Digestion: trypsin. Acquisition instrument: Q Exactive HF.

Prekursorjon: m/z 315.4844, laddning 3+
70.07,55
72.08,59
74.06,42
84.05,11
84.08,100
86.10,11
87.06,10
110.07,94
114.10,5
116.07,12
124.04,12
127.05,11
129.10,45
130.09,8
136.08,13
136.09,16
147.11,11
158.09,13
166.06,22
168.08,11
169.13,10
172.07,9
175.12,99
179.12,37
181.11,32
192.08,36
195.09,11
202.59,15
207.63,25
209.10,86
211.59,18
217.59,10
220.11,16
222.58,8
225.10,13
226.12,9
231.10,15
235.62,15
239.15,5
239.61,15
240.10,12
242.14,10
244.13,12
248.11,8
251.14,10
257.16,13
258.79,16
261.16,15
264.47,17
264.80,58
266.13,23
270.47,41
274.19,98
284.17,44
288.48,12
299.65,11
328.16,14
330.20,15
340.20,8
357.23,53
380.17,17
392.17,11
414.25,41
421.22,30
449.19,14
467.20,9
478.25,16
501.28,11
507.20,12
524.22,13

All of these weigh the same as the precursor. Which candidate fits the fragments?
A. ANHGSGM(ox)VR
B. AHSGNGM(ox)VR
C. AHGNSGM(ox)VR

C = AHGNSGM(ox)VR. b and y ions matched in the spectrum: 7 for A, 7 for B and 9 for C.

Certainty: firm, 99%
Peak labels:
175.12 → y1
274.19 → y2
421.22 → y3
478.25 → y4
209.10 → b2
266.13 → b3
380.17 → b4
467.20 → b5
524.22 → b6
158.09 → y1-17
257.16 → y2-17
357.23 → y3-64
414.25 → y4-64
501.28 → y5-64
248.11 → b3-18
449.19 → b5-18
225.10 → b5-18^2+
507.20 → b6-17
181.11 → a2
72.08 → imm. V
87.06 → imm. N
110.07 → imm. H